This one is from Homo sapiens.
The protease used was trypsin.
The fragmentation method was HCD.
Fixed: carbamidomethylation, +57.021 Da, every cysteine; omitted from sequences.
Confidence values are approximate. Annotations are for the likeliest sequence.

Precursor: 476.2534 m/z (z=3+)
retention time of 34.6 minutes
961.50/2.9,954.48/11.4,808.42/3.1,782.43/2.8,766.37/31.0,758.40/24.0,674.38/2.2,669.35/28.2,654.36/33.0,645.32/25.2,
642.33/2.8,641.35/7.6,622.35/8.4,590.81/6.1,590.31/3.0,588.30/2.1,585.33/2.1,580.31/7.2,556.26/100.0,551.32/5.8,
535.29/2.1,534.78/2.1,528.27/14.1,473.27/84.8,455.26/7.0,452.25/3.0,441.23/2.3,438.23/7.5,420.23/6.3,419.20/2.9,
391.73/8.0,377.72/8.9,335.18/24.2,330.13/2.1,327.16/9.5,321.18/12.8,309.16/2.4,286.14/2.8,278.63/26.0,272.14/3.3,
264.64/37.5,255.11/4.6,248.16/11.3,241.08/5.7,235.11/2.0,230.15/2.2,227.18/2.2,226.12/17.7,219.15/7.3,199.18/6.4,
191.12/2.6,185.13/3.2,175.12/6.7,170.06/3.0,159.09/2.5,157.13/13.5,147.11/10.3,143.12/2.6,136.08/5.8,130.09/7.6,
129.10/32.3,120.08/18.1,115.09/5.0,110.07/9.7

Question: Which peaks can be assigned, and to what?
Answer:
y1 +K: 147.11
y2 +T: 248.16
y4 +PQ: 473.27
y5 +D: 588.30
y6 +G: 645.32
y7 +L: 758.40
b2 +DR: 272.14
b3 +F: 419.20
b4 +H: 556.26
b4 2+: 278.63
b5 +L: 669.35
b5 2+: 335.18
b6 +L: 782.43
b7 2+ +G: 420.23
b8 +D: 954.48
y1-H2O: 129.10
y1-NH3: 130.09
y2-H2O: 230.15
y4-H2O: 455.26
y5-NH3 2+: 286.14
b2-NH3: 255.11
a4: 528.27
a5: 641.35
int LL-CO: 199.18
int PQ: 226.12
int LL: 227.18
int PQT-H2O: 309.16
int PQT: 327.16
int RFH: 441.23
imm H: 110.07
imm F: 120.08

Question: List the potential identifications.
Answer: DRFHLLGDPQTK (high, 99%)

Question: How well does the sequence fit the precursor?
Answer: Theory gives m/z 476.2528; the error is then +1.3 ppm.

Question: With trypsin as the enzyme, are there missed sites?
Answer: 1 missed: after R2.

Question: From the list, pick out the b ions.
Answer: b2, b3, b4, b5, b6, b7 and b8.

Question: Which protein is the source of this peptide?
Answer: Sialic acid-binding Ig-like lectin 7 (SIGLEC7, Q9Y286), residues 93 to 104.